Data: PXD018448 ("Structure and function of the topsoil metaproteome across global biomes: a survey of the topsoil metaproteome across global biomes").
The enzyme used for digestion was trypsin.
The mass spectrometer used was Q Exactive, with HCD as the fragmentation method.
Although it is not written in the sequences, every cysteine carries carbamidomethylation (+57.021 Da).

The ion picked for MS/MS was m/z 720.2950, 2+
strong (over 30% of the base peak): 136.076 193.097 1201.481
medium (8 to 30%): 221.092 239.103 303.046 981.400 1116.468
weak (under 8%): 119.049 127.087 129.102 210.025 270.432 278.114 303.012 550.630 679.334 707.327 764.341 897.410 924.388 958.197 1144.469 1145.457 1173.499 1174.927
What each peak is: 239.10 -> y2, 707.33 -> b6, 764.34 -> b7, 924.39 -> b8, 981.40 -> b9, 1144.47 -> b10, 1201.48 -> b11, 221.09 -> y2-H2O, 278.11 -> y3-H2O, 679.33 -> a6, 1116.47 -> a10, 136.08 -> imm. Y
Best candidate: RLGCGYGCGYGYG, secure
Modifications: only the fixed ones
Elemental formula: C61H86N18O19S2
Theoretical neutral mass: 1438.5758 Da
Error: -0.2 ppm
Backbone bonds with an ion: 6 of 12
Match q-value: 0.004
Measured neutral mass: 1438.575 Da
Order not fixed by the main ion series: R1-Y6, Y12-G13